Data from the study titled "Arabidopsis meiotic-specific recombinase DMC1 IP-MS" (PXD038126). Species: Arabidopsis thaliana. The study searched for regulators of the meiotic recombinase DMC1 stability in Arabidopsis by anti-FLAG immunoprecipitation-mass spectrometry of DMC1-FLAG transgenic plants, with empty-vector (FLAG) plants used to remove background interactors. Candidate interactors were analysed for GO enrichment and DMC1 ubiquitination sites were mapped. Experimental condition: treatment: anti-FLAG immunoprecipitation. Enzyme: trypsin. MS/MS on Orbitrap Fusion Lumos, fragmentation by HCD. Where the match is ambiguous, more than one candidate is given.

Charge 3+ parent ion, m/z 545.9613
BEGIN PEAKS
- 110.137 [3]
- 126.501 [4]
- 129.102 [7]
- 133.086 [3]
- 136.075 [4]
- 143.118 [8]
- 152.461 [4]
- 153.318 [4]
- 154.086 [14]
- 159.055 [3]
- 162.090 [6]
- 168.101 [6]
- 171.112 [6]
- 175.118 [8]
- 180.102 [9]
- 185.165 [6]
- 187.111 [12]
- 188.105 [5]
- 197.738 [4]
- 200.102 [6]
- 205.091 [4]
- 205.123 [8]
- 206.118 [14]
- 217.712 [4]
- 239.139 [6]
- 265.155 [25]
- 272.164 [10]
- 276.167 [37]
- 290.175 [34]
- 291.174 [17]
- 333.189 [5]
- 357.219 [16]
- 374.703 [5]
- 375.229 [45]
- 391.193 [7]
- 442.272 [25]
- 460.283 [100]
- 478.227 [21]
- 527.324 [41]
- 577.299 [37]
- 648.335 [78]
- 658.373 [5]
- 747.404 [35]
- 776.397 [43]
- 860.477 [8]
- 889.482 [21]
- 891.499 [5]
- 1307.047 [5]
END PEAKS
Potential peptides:
- YKGDLAQIVAVSDTR: 0.99
PTMs: none; Chemical formula: C71H118N20O24; Theoretical neutral mass: 1634.8628 Da; Precursor mass error: -0.4 ppm; Matched intensity: 38%; Bonds covered: 8 of 14; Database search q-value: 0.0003; Residues whose order the peaks leave open: Y1-L5, V9-V11
Matched peaks: [(136.075, "Y immonium"), (175.118, "y1"), (276.167, "y2"), (391.193, "y3"), (478.227, "y4"), (577.299, "b5"), (648.335, "b6"), (747.404, "y7"), (776.397, "b7"), (860.477, "y8"), (889.482, "b8")]